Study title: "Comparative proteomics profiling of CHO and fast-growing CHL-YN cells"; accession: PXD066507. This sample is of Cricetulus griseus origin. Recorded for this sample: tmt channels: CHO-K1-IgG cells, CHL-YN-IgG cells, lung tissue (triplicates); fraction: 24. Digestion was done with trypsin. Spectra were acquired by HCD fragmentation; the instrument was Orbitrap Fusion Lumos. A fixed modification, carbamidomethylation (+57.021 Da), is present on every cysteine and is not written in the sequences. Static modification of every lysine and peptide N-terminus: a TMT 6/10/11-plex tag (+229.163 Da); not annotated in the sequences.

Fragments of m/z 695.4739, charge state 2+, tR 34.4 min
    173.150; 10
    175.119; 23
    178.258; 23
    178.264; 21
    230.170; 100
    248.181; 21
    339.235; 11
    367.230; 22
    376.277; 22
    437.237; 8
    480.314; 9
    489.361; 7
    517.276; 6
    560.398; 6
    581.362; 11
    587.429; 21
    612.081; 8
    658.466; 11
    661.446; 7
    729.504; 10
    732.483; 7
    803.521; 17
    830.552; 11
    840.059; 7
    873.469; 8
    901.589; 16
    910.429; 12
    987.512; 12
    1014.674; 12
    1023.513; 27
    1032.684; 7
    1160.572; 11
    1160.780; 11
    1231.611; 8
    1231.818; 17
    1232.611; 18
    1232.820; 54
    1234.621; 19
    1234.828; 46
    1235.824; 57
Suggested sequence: KAATALK
How sure: near certain, 99%
Modifications: only the fixed ones | Elemental formula: C55[13C]12H119N12[15N]3O15 | Mass error: +0.6 ppm | Bonds covered: 6 of 6 | Source protein: Protein disulfide-isomerase A6 (Pdia6, A0A8C2MCQ6) | Location: 72-78 | Taxon: Cricetulus griseus | Measured neutral mass: 1388.933 Da | Order taken from the database: none
Peaks accounted for:
* 376.277 = y1
* 489.361 = y2
* 560.398 = y3
* 661.446 = y4
* 732.483 = y5
* 803.521 = y6
* 587.429 = b1
* 658.466 = b2
* 729.504 = b3
* 830.552 = b4
* 901.589 = b5
* 1014.674 = b6
* 230.170 = intact tag